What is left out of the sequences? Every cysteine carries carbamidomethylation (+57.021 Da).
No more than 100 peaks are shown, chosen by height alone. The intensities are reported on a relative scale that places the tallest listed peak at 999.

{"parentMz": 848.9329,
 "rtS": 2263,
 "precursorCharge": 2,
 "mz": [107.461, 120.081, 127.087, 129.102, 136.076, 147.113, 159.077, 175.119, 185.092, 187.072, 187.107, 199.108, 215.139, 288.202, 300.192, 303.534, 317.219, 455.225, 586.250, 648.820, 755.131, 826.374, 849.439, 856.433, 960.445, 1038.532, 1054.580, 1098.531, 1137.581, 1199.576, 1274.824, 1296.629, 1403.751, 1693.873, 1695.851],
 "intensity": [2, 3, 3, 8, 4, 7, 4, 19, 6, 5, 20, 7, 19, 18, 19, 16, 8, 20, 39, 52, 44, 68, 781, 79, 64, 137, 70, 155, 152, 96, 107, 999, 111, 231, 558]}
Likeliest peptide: SVITPTGNAYSGVGFAR 0.90
Chemical formula: C75H117N21O24; Error: -4.0 ppm; Matched intensity: 38%; Backbone bonds with an ion: 7 of 16; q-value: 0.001; Observed mass: 1695.851 Da; Residues the ladder does not order: S1-V2, G7-A9, Y10-A16
Ions assigned:
| m/z | ion |
|---|---|
| 120.081 | immonium F |
| 136.076 | immonium Y |
| 159.077 | internal TG |
| 175.119 | y1 |
| 187.107 | b2 |
| 199.108 | internal TP |
| 215.139 | internal IT |
| 300.192 | b3 |
| 455.225 | y9-18^2 |
| 648.820 | y13^2 |
| 856.433 | y8 |
| 1098.531 | y11 |
| 1199.576 | y12 |
| 1296.629 | y13 |

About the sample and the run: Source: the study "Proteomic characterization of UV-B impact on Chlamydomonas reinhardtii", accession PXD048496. The material is from Chlamydomonas reinhardtii. The sample: material: cells, membrane-enriched pellet; treatment: control (UV-B blocked); time: 16 h; medium: High Salt Medium. Proteins were digested with trypsin. Instrument used: Q Exactive HF.